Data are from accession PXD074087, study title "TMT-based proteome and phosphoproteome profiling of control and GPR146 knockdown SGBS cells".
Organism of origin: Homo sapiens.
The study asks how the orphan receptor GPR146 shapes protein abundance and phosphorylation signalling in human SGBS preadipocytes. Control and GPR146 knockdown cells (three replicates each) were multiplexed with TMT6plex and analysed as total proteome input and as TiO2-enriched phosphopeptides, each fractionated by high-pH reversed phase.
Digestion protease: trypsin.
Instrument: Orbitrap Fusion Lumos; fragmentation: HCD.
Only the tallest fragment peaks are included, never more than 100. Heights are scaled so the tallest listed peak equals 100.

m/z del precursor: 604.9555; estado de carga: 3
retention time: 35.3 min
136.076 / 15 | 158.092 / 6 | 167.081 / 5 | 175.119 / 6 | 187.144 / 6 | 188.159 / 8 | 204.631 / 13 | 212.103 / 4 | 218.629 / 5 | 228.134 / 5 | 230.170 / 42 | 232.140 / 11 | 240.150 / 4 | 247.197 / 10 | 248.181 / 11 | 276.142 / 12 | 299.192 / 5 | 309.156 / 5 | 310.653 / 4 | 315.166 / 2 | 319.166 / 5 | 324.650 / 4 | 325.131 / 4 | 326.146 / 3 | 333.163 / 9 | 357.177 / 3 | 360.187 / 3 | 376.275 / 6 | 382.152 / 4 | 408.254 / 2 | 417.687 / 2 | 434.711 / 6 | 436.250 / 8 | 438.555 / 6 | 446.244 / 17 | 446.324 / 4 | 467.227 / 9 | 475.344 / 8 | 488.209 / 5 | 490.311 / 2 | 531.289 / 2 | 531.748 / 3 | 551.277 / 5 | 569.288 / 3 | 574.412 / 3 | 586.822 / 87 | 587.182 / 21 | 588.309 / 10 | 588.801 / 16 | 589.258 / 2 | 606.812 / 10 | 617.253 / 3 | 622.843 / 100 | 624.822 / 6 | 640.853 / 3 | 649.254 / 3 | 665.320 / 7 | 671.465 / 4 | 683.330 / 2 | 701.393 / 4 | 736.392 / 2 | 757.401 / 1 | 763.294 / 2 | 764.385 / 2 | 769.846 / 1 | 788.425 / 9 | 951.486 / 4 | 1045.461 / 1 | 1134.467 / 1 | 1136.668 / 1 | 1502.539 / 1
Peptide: [TMT6plex]-S[Phospho]HDNVYSLGGLEGR
Reliability: 99%
Not ruled out: n/a
Precursor error: +2.2 ppm; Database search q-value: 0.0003; Observed mass: 1811.845 Da; Stretches of unproven order: S1-D3, G10-E12
Peak labels: 230.170 -> tag ion; 136.076 -> imm. Y; 276.142 -> b3-98(2+); 232.140 -> y2; 588.309 -> y6; 788.425 -> y8; 333.163 -> b4-98(2+); 436.250 -> b2-98; 665.320 -> b4-98; 158.092 -> y1-17; 175.119 -> y1; 228.134 -> LGG internal; 551.277 -> b3-98; 218.629 -> b2-98(2+); 382.152 -> b4(2+); 951.486 -> y9; 701.393 -> y7; 325.131 -> b3(2+); 357.177 -> GGLE internal; 649.254 -> b3; 315.166 -> SLGG internal; 763.294 -> b4; 531.289 -> y5; 764.385 -> b5-98